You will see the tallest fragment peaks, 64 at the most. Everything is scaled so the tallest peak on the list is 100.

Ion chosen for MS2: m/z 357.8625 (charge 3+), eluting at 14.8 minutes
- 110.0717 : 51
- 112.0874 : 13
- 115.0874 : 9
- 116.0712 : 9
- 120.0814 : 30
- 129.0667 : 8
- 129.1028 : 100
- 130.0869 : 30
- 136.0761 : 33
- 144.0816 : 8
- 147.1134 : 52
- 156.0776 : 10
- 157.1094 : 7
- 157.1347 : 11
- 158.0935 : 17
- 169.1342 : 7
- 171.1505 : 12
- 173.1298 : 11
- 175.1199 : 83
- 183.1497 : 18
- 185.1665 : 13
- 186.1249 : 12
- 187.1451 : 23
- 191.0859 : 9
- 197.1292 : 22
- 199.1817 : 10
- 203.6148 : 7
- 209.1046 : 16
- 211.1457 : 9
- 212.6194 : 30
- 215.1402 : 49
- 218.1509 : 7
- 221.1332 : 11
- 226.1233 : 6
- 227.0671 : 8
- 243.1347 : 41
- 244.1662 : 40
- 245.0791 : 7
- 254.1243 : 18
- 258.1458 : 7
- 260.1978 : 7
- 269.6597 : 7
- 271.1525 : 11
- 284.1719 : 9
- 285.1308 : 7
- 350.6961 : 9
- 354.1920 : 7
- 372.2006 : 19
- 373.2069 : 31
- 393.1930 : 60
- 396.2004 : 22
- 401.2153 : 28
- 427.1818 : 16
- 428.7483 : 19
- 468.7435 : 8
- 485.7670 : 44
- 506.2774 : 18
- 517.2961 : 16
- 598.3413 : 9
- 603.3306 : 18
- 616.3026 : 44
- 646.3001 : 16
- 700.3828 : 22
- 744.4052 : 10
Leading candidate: TNRPPLSMR
Certainty: high
PTMs: none
Calculated monoisotopic mass: 1070.5655 Da
Share of listed intensity explained: 26%
Residues whose order the peaks leave open: S7-M8
Fragment assignments:
mz,ion
175.12,y1
393.19,y3
506.28,y4
603.33,y5
700.38,y6
350.70,y6++
428.75,y7++
485.77,y8++
372.20,b3
157.11,y1-H2O
158.09,y1-NH3
354.19,b3-H2O
226.12,b4-H2O++
112.09,Imm-R-NH3

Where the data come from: The proteins had been digested by trypsin. The fragmentation method was HCD.